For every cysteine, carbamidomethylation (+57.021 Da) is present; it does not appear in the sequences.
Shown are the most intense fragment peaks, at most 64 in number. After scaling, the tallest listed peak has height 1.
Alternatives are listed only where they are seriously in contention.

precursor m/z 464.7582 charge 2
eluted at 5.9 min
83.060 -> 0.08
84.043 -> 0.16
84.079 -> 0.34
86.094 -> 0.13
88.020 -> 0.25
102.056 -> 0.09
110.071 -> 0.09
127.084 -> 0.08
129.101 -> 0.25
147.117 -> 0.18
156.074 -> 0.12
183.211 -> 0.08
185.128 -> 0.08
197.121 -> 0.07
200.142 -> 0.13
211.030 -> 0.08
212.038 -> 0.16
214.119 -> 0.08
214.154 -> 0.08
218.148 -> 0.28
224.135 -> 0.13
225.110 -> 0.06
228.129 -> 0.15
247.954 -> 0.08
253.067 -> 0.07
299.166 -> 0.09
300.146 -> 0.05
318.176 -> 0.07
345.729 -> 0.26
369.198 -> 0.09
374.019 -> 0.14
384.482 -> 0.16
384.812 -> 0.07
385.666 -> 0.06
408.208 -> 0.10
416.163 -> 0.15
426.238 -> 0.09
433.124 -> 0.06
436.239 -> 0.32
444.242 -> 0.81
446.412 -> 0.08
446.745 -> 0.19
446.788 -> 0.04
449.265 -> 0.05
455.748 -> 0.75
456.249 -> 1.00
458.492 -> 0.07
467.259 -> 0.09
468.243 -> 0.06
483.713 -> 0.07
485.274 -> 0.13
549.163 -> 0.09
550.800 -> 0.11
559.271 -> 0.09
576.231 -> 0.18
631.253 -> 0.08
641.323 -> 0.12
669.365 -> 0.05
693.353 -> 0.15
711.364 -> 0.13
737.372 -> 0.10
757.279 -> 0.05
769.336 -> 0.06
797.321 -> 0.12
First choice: QIKDPEAK (90%)
Elemental formula: C40H69N11O14
Theoretical neutral mass: 927.5025 Da
Error: -0.8 ppm
Matched intensity: 45%
Neutral mass: 927.502 Da
Order not fixed by the main ion series: Q1-K3, P5-E6, A7-K8
Fragment ions: 218.148 (y2), 444.242 (y4), 559.271 (y5), 485.274 (b4), 711.364 (b6), 129.101 (y1-H2O), 426.238 (y4-H2O), 669.365 (y6-H2O), 467.259 (b4-H2O), 468.243 (b4-NH3), 693.353 (b6-H2O), 214.154 (a2), 455.748 (parent-H2O++), 456.249 (parent-NH3++), 84.043 (immonium E-H2O), 86.094 (immonium L/I), 102.056 (immonium E)

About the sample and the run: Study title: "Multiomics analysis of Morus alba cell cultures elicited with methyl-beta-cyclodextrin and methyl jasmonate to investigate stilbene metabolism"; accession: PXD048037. organism=Morus alba. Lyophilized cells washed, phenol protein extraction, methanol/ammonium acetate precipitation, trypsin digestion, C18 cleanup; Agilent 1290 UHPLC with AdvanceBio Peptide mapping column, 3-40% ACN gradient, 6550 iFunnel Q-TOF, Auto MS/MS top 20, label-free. Sample details: material: suspension culture cells; extract: total protein, phenol extraction, tryptic digest. Digestion enzyme: trypsin. The spectra come from 6550 iFunnel Q-TOF LC/MS, and fragmentation was by CID.